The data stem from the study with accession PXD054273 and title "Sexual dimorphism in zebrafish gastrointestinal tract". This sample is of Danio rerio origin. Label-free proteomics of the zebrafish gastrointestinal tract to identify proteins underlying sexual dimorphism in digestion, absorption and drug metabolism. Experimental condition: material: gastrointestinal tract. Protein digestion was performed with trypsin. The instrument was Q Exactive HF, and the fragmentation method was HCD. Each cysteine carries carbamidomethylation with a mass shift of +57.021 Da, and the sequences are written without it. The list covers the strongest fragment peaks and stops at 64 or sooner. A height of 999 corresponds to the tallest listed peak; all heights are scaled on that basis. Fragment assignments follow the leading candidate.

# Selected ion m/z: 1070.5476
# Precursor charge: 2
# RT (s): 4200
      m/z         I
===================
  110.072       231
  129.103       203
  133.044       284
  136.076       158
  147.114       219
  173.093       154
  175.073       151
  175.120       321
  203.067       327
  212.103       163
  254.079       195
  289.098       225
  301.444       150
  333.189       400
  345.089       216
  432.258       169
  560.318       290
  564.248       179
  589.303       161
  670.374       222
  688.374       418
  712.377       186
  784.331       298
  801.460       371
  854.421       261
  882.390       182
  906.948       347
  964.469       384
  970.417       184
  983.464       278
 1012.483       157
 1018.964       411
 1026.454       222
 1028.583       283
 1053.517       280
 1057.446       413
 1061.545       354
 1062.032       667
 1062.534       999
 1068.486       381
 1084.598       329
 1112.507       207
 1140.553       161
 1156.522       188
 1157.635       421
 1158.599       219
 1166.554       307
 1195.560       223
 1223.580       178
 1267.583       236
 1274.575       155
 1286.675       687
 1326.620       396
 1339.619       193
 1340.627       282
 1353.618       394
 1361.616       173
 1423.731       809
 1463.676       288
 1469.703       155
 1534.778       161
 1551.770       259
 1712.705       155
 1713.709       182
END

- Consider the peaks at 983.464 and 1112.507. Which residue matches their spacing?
  With a residue mass of 129.043, glutamate (E) matches the gap of 129.043.

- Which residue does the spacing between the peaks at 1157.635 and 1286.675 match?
  The two peaks differ by 129.040; this matches glutamate (E), residue mass 129.043.

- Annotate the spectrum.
  y(1): 175.120
y(3): 333.189
y(4): 432.258
y(5): 560.318
y(6): 688.374
y(7): 801.460
y(9): 1028.583
y(10): 1157.635
y(11): 1286.675
y(12): 1423.731
y(12) 2+: 712.377
y(15) 2+: 906.948
y(16) 2+: 964.469
b(5): 589.303
b(7): 854.421
b(8): 983.464
b(9): 1112.507
b(11): 1339.619
y(6)-H2O: 670.374
y(13)-NH3: 1534.778
precursor-H2O 2+: 1061.545
precursor-NH3 2+: 1062.032
imm(H): 110.072
precursor-NH3 2+ isotope: 1062.534
b(11) isotope: 1340.627

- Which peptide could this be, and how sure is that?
  LVDNFQHEENLLQQVASR
How sure: 99%
Could also be: none found

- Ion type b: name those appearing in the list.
  b5, b7, b8, b9 and b11.